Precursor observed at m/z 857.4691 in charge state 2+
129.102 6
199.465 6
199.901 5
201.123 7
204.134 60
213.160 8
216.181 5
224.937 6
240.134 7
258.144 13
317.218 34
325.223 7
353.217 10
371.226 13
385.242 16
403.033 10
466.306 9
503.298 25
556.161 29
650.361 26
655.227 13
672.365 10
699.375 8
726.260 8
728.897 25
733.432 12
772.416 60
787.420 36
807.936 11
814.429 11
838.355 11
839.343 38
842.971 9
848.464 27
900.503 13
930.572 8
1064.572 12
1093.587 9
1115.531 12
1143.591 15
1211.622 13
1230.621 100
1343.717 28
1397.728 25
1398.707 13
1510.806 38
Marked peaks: 204.134 [y2]; 317.218 [y3]; 503.298 [y4]; 650.361 [y5]; 787.420 [y6]; 900.503 [y7]; 1143.591 [y9]; 1230.621 [y10]; 1343.717 [y11]; 672.365 [y11²⁺]; 728.897 [y12²⁺]; 772.416 [y13²⁺]; 807.936 [y14²⁺]; 258.144 [b3]; 371.226 [b4]; 814.429 [b8]; 1064.572 [b10]; 1211.622 [b11]; 1397.728 [b12]; 699.375 [b12²⁺]; 1510.806 [b13]; 129.102 [y1-H2O]; 240.134 [b3-H2O]; 353.217 [b4-H2O]; 466.306 [b5-H2O]; 848.464 [p-H2O²⁺]; 201.123 [internal-SL]; 385.242 [internal-ASLL]
Best match: VASLLSQDIHFWIGK
Conf.: very high, 99%
Modifications: none
Elemental formula: C81H124N20O21
Monoisotopic mass: 1712.9250 Da
Matched intensity: 76%
Bond coverage: 12 of 14
From protein: Advillin (AVIL, O75366)
Location: 51-65
Neutral mass: 1712.924 Da

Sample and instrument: Biological source: Homo sapiens. The digesting enzyme was trypsin. Precursor fragmentation: HCD.